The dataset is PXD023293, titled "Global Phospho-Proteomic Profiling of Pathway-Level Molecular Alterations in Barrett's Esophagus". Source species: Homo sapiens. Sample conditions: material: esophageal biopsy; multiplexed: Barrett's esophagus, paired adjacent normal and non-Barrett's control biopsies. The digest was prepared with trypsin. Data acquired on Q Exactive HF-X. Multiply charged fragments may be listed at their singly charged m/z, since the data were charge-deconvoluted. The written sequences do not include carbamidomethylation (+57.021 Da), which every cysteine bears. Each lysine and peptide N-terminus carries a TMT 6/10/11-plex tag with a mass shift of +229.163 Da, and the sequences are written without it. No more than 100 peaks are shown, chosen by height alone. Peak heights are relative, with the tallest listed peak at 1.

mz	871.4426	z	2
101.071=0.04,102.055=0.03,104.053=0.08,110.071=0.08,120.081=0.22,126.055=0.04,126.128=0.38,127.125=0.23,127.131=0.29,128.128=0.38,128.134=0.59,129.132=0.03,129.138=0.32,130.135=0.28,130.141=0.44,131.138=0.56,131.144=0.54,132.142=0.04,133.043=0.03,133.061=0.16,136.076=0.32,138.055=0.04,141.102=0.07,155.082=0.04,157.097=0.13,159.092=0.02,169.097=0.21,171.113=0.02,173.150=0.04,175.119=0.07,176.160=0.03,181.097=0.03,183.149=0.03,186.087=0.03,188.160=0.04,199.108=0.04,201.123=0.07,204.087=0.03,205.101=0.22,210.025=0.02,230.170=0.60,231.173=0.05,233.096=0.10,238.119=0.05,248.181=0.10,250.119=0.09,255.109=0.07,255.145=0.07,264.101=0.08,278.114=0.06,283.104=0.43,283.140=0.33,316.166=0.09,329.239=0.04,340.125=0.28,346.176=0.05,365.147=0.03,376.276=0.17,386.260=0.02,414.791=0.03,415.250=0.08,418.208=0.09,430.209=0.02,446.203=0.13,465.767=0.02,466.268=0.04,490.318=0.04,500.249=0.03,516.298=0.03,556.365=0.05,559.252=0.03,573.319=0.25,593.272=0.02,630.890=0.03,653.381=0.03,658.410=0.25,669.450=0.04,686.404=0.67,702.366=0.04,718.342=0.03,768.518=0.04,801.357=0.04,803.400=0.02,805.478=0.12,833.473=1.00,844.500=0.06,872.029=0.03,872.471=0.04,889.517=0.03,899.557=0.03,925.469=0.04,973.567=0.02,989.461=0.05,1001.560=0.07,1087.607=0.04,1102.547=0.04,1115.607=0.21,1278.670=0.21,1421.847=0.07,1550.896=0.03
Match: GQTGIFPANYVTMN
Assignment confidence: 0.99
Also possible: n/a
Modified residues: only the fixed ones; Molecular formula: C75[13C]4H121N18[15N]O23S; Backbone bonds with an ion: 11 of 13; From protein: SH3 domain-containing YSC84-like protein 1 (SH3YL1, Q96HL8); Location: 329-342; Protein's organism: Homo sapiens; Residues whose order the peaks leave open: G1-Q2, P7-A8
Peak annotations: 101.071 (immonium Q); 104.053 (immonium M); 120.081 (immonium F); 126.128 (reporter); 127.125 (reporter); 127.131 (reporter); 128.128 (reporter); 128.134 (reporter); 129.132 (reporter); 129.138 (reporter); 130.135 (reporter); 130.141 (reporter); 131.138 (reporter); 131.144 (reporter); 132.142 (reporter iso1); 133.061 (y(1)+); 136.076 (immonium Y); 230.170 (tag ion); 231.173 (tag ion iso1); 264.101 (y(2)+); 283.140 (internal-PAN); 316.166 (internal-FPA); 365.147 (y(3)+); 415.250 (b(2)+); 430.209 (internal-FPAN); 446.203 (y(4)-H2O+); 516.298 (b(3)+); 573.319 (b(4)+); 658.410 (a(5)+); 686.404 (b(5)+); 805.478 (a(6)+); 833.473 (b(6)+); 973.567 (a(8)+); 1001.560 (b(8)+); 1087.607 (a(9)+); 1115.607 (b(9)+); 1278.670 (b(10)+)